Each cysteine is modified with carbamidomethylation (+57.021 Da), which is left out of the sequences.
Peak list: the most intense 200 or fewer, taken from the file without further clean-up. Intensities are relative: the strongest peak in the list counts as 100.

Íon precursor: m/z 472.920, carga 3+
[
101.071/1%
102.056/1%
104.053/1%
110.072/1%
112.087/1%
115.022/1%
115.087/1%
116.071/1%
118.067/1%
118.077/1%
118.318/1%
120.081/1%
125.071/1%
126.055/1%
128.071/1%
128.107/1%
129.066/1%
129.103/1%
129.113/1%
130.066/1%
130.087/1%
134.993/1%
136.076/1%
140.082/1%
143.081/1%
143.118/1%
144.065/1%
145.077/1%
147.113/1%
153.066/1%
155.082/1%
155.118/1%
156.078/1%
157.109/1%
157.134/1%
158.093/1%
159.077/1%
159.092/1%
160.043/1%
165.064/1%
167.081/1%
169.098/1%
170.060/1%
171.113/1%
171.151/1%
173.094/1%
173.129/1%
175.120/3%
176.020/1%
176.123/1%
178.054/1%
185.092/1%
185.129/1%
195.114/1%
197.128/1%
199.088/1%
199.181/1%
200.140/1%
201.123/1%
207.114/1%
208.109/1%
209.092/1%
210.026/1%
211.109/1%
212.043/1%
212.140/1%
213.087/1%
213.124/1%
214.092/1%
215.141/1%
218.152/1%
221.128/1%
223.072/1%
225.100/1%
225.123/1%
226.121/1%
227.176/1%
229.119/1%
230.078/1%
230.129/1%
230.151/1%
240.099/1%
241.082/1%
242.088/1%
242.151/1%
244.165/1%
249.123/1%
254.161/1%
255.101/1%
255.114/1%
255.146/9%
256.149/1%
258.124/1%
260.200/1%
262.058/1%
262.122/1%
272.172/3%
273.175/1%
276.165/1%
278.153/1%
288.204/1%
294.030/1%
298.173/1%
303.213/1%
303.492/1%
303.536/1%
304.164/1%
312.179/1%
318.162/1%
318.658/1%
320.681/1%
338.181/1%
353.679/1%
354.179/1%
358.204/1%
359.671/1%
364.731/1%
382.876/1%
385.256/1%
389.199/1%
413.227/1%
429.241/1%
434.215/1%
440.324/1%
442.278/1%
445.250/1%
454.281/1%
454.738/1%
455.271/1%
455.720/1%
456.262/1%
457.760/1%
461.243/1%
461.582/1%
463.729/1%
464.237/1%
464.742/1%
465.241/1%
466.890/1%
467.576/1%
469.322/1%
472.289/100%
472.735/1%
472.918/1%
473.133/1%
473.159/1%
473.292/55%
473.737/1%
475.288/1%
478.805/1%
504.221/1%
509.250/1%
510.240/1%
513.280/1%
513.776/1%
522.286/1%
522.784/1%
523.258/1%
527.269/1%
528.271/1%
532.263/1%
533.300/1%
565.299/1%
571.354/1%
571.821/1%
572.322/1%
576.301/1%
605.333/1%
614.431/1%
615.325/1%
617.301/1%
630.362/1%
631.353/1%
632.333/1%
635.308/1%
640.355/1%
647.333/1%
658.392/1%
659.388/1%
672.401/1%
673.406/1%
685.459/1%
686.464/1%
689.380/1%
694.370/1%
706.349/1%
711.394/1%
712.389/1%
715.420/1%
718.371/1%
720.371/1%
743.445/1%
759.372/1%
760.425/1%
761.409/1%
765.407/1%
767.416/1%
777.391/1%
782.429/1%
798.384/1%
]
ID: (carb)-INHNIAALNTHR
ID confidence: favoured
Explained peaks: 175.120 = y1; 312.179 = y2; 413.227 = y3; 207.114 = y3++; 527.269 = y4; 640.355 = y5; 320.681 = y5++; 711.394 = y6; 782.429 = y7; 382.876 = y10+++; 157.109 = y1-H2O; 158.093 = y1-NH3; 510.240 = y4-NH3; 694.370 = y6-NH3; 765.407 = y7-NH3; 565.299 = y10-NH3++; 129.103 = a1; 472.918 = p+++; 110.072 = imm(H); 112.087 = imm(R-NH3); 129.113 = imm(R); 176.123 = y1 M+1; 528.271 = y4 M+1

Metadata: Sample organism: Cohnella sp. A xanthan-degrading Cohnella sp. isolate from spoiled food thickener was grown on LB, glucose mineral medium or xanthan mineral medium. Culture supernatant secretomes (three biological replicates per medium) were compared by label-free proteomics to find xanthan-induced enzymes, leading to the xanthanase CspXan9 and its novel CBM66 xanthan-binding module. Experimental condition: strain: 56 VKM B-36720; genome: JAZDQE000000000; material: culture supernatant (secretome); extract: in-gel tryptic digest. Protein cleavage by trypsin. These are HCD spectra acquired on Q Exactive HF.